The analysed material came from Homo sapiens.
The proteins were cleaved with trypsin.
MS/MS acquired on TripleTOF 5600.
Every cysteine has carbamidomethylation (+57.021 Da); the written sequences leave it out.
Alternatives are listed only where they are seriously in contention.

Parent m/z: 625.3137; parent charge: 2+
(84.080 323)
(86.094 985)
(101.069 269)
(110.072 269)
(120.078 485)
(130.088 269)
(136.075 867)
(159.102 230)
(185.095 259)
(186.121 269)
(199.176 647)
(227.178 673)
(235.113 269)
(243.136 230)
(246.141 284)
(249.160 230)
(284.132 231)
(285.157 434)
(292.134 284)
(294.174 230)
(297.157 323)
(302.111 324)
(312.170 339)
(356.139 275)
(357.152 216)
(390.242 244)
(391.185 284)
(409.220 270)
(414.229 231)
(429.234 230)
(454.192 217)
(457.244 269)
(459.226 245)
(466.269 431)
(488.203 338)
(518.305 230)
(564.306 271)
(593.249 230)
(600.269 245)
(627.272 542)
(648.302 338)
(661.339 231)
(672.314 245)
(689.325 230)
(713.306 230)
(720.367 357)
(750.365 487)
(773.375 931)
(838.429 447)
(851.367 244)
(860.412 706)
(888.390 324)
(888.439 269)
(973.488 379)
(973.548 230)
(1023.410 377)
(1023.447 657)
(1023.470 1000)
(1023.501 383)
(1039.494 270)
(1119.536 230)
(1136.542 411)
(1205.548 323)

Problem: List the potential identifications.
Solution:
1. ILYSFCTAFK, probability 99%

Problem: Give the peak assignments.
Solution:
1023.470 → y8
86.094 → imm(L/I)
773.375 → y6
136.075 → imm(Y)
860.412 → y7
227.178 → b2
466.269 → y4
1136.542 → y9
130.088 → y1-NH3
390.242 → b3
1119.536 → y9-NH3